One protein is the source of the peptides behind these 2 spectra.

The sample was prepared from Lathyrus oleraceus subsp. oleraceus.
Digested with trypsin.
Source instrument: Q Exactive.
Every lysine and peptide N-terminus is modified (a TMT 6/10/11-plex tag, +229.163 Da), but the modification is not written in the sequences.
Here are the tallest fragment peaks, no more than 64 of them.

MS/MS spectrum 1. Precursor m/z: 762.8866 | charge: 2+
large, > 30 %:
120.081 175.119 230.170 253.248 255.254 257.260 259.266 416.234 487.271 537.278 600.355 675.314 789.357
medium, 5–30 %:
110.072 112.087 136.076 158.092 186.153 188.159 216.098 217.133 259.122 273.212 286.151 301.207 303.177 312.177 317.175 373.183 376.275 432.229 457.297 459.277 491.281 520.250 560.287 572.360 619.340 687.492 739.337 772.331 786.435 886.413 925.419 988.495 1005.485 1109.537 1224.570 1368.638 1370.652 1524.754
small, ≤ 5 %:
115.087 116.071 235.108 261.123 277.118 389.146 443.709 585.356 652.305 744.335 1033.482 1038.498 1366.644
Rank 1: ADAIWSDFSQR
Confidence: very high, 99%
Peak assignments: imm. R-NH3 at 112.087, imm. F at 120.081, y1-NH3 at 158.092, y1 at 175.119, tag ion at 230.170, a1 at 273.212, y2-NH3 at 286.151, b1 at 301.207, y2 at 303.177, y3-NH3 at 373.183, internal WSD at 389.146, b2 at 416.234, a3 at 459.277, b3 at 487.271, y4-NH3 at 520.250, y4 at 537.278, a4 at 572.360, b4 at 600.355, y5 at 652.305, y6 at 739.337, b5 at 786.435, y7 at 925.419, b7 at 988.495, y8 at 1038.498, y9 at 1109.537, y10 at 1224.570, precursor at 1524.754

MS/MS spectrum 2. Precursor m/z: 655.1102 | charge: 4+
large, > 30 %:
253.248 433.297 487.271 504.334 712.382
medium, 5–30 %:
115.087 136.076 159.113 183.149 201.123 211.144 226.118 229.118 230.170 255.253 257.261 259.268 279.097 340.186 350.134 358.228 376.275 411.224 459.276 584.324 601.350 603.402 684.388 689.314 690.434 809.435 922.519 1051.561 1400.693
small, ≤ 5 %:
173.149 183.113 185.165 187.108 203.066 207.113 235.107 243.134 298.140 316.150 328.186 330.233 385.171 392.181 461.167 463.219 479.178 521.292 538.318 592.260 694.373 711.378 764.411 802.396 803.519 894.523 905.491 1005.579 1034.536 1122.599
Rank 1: QEPQPLEAYDLVSDLSVAGK
Confidence: very high, 99%
Peak assignments: imm. Y at 136.076, internal VS-CO at 159.113, internal LS-H2O at 183.113, internal PL-CO at 183.149, internal VS at 187.108, internal LS at 201.123, internal SD at 203.066, internal AY-CO at 207.113, internal PL at 211.144, internal PQ at 226.118, internal DL at 229.118, tag ion at 230.170, internal AY at 235.107, internal LE at 243.134, internal YD at 279.097, internal SDL-H2O at 298.140, internal SDL at 316.150, internal DLV at 328.186, a1 at 330.233, internal PLE at 340.186, internal AYD at 350.134, b1 at 358.228, y1 at 376.275, internal YDL at 392.181, internal PLEA at 411.224, y2 at 433.297, a2 at 459.276, internal AYDL at 463.219, internal EAYD at 479.178, b2 at 487.271, y3 at 504.334, b3 at 584.324, y4 at 603.402, a4 at 684.388, internal PLEAYD at 689.314, y5 at 690.434, b4-H2O at 694.373, b4 at 712.382, y6 at 803.519, b5 at 809.435, a6 at 894.523, b6-NH3 at 905.491, b6 at 922.519, y8 at 1005.579, b7-NH3 at 1034.536, b7 at 1051.561, b8 at 1122.599, b10 at 1400.693

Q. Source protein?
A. Poly [ADP-ribose] polymerase (KIW84_074439, A0A9D4VTX5, Pisum sativum).

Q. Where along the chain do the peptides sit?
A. QEPQPLEAYDLVSDLSVAGK (265-284), ADAIWSDFSQR (518-528).

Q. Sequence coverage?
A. They account for 31 of the protein's 813 residues (4%).